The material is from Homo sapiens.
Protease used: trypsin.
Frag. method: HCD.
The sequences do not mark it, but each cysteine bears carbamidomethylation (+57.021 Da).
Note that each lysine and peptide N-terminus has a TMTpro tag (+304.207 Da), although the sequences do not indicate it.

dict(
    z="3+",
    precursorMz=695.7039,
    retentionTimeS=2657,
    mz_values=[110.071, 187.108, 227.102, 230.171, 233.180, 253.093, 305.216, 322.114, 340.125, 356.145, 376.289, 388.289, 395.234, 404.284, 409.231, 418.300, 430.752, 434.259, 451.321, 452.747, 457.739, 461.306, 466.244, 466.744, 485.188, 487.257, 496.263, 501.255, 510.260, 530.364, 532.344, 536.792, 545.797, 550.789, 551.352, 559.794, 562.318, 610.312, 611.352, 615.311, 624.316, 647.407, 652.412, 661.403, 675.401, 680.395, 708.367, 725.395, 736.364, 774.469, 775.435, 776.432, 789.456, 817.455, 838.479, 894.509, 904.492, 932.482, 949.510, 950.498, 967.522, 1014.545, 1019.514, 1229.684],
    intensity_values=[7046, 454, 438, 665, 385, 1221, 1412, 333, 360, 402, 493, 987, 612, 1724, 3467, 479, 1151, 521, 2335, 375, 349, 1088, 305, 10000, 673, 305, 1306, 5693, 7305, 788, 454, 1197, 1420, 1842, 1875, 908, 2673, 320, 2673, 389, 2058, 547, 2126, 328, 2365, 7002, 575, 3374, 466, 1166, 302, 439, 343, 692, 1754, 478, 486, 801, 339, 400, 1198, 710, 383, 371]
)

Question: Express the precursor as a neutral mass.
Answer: The m/z less the proton mass (1.00728), all multiplied by 3, is 2084.090 Da.

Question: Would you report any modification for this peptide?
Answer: No reportable modification.

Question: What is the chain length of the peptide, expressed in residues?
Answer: Peptide length = 12 residues.

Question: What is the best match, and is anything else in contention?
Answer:
1. VFEHDSVELNCK, 99%

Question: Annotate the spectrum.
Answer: 451.321 = y1; 611.352 = y2; 725.395 = y3; 838.479 = y4; 967.522 = y5; 404.284 = b1; 551.352 = b2; 680.395 = b3; 817.455 = b4; 409.231 = b4++; 932.482 = b5; 466.744 = b5++; 1019.514 = b6; 510.260 = b6++; 559.794 = b7++; 624.316 = b8++; 708.367 = y3-NH3; 949.510 = y5-H2O; 950.498 = y5-NH3; 457.739 = b5-H2O++; 501.255 = b6-H2O++; 550.789 = b7-H2O++; 615.311 = b8-H2O++; 376.289 = a1; 789.456 = a4; 904.492 = a5; 187.108 = int(SV); 253.093 = int(HD); 322.114 = int(HDS-H2O); 340.125 = int(HDS); 110.071 = immonium H; 305.216 = tag ion

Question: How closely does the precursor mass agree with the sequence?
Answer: The deviation from the calculated m/z of 695.7025 is +2.0 ppm.

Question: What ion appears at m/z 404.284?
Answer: For m/z 404.284, the assignment is b1: the first residue (V), charge 1+.

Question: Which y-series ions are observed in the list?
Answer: y1, y2, y3, y4 and y5.

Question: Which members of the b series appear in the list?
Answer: b1, b2, b3, b4, b5, b6, b7 and b8.